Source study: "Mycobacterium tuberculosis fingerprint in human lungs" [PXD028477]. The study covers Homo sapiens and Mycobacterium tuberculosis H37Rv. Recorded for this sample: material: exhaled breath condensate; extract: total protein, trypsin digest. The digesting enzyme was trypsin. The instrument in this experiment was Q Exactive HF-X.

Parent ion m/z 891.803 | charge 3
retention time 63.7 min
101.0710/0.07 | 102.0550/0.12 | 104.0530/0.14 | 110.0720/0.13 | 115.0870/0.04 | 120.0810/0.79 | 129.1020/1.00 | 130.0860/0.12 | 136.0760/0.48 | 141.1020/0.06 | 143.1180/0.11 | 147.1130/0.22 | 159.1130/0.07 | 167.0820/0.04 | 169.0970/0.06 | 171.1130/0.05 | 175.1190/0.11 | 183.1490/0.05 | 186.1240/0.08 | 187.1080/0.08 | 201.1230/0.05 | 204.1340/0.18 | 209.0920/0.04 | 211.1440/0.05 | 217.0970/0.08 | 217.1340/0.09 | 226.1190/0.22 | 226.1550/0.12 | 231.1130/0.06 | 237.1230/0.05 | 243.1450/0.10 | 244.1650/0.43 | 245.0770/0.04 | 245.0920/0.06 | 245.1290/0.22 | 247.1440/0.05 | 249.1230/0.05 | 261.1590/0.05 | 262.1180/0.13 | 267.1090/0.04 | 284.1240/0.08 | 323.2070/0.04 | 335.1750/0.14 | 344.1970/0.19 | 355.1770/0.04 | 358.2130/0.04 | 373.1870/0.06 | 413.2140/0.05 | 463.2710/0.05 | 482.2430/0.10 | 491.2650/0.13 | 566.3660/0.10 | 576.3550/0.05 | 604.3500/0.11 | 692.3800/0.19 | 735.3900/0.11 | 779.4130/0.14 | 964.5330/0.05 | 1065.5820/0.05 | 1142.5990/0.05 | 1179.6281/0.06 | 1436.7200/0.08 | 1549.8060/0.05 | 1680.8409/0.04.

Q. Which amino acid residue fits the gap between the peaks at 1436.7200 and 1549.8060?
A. Gap: 113.0860 | Match: leucine or isoleucine (L/I) | Residue mass: 113.0841

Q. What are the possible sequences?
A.
  FNKPFVFLMIEQNTK[Carbamidomethyl]SPLFMGK, probability 90%

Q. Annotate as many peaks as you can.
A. Imm-Q at 101.0710; Imm-E at 102.0550; Imm-M at 104.0530; Imm-F at 120.0810; y1-H2O at 129.1020; y1-NH3 at 130.0860; y1 at 147.1130; y2-H2O at 186.1240; y2-NH3 at 187.1080; y2 at 204.1340; b2-NH3 at 245.0920; b2 at 262.1180; y3 at 335.1750; internal PFV at 344.1970; internal PLF at 358.2130; b3-NH3 at 373.1870; y4 at 482.2430; internal PFVF at 491.2650; internal PFVFL at 604.3500; y6 at 692.3800; internal PFVFLM at 735.3900; y7 at 779.4130; y8 at 964.5330; y9 at 1065.5820; y19^2 at 1142.5990; y10 at 1179.6281; y12 at 1436.7200; y13 at 1549.8060; y14 at 1680.8409

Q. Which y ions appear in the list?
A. y1, y2, y3, y4, y6, y7, y8, y9, y10, y12, y13, y14 and y19.

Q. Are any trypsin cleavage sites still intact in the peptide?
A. Missed cleavages: none.

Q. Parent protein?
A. Alpha-1-antitrypsin (SERPINA1, P01009, Homo sapiens), residues 390 to 411.